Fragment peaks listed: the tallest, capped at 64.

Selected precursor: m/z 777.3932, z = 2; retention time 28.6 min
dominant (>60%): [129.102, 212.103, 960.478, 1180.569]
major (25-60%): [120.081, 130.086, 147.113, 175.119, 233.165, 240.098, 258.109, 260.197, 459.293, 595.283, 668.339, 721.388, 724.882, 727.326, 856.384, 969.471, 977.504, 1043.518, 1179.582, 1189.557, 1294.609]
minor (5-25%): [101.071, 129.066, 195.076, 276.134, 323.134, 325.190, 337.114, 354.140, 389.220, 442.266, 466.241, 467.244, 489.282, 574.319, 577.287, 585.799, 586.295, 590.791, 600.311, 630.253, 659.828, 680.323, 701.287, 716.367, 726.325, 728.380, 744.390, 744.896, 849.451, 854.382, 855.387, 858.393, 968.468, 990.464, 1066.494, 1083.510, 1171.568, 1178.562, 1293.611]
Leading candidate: LFQM[Carbamidomethyl]QQFDQALK (strong, 90%)
Modifications: carbamidomethylation on M4 | Share of listed intensity explained: 34% | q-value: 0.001
Explained peaks:
147.113  y1
260.197  y2
459.293  y4
574.319  y5
721.388  y6
849.451  y7
977.504  y8
1293.611  y10
389.220  b3
577.287  b4
1294.609  b10
129.102  y1-H2O
130.086  y1-NH3
442.266  y4-NH3
960.478  y8-NH3
233.165  a2
101.071  Imm-Q
120.081  Imm-F

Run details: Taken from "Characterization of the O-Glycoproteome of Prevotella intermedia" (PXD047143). Material from Prevotella intermedia ATCC 25611 = DSM 20706 was analysed. The sample: strain: ATCC 25611. The digesting enzyme was trypsin. Measurements were performed with Orbitrap Fusion Lumos as the instrument.